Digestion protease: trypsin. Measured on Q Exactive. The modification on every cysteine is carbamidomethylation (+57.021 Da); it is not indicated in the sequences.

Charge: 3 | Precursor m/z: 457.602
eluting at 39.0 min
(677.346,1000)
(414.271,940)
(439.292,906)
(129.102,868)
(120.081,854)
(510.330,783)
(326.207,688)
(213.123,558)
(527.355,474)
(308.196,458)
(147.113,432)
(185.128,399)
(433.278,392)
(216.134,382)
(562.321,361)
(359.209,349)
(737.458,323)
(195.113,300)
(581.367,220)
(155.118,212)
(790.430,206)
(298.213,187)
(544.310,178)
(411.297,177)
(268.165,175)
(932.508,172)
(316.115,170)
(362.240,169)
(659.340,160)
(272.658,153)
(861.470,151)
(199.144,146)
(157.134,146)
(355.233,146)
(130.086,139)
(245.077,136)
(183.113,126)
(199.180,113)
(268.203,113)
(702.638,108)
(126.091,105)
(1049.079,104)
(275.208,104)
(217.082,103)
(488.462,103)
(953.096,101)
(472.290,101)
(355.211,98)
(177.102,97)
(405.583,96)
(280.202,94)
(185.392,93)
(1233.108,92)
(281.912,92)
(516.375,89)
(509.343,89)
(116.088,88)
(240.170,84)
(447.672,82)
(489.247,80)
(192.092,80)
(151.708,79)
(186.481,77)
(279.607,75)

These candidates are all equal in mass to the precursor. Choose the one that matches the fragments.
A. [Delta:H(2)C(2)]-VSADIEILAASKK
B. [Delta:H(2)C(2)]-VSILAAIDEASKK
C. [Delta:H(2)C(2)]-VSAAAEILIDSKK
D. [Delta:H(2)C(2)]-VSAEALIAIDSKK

Candidate B.

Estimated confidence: probable, 90%
Marked peaks:
* 147.113 = y1
* 275.208 = y2
* 362.240 = y3
* 433.278 = y4
* 562.321 = y5
* 677.346 = y6
* 790.430 = y7
* 861.470 = y8
* 932.508 = y9
* 126.091 = b1
* 213.123 = b2
* 326.207 = b3
* 439.292 = b4
* 510.330 = b5
* 581.367 = b6
* 129.102 = y1-H2O
* 130.086 = y1-NH3
* 544.310 = y5-H2O
* 272.658 = y5-H2O^2+
* 659.340 = y6-H2O
* 195.113 = b2-H2O
* 308.196 = b3-H2O
* 185.128 = a2
* 298.213 = a3
* 411.297 = a4
* 216.134 = int. SK
* 217.082 = int. DE-CO
* 245.077 = int. DE
* 316.115 = int. DEA